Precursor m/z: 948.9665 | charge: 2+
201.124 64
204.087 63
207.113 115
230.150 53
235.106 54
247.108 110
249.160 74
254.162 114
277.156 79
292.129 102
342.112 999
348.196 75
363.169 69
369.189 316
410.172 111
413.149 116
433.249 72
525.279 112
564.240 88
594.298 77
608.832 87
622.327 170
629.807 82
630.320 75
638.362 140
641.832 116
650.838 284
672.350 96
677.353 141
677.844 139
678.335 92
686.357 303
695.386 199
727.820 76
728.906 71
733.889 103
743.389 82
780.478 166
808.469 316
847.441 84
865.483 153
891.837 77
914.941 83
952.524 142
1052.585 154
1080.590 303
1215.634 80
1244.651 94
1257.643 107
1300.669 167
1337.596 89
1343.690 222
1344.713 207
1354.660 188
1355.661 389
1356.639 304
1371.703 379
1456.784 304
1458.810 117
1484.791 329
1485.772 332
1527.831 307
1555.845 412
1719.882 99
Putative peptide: RPDGVLGIGSQYGALAYC[+57.0215]
Match probability: 99%
PTMs: carbamidomethylation on C18; Chemical formula: C83H129N23O26S; Monoisotopic mass: 1895.9200 Da; Precursor mass error: -0.8 ppm; Explained intensity: 53%; Backbone bonds with an ion: 14 of 17; Measured neutral mass: 1895.918 Da; Termini: one end was not made by the enzyme
Interpreted peaks: 342.112 = y2+, 413.149 = y3+, 254.162 = b2+, 369.189 = b3+, 525.279 = b5+, 638.362 = b6+, 695.386 = b7+, 808.469 = b8+, 865.483 = b9+, 433.249 = b9++, 952.524 = b10+, 1080.590 = b11+, 622.327 = b12++, 1300.669 = b13+, 650.838 = b13++, 1371.703 = b14+, 686.357 = b14++, 1484.791 = b15+, 641.832 = b13-H2O++, 677.353 = b14-H2O++, 677.844 = b14-NH3++, 733.889 = b15-H2O++, 780.478 = a8+, 1052.585 = a11+, 207.113 = internal AY-CO, 235.106 = internal AY, 292.129 = internal QY

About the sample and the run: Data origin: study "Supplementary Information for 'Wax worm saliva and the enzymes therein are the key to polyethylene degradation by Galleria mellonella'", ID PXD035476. Taxonomy: Galleria mellonella. Sample conditions: material: saliva; time: larva; medium: beeswax. Enzyme: trypsin. Acquired on Q Exactive HF.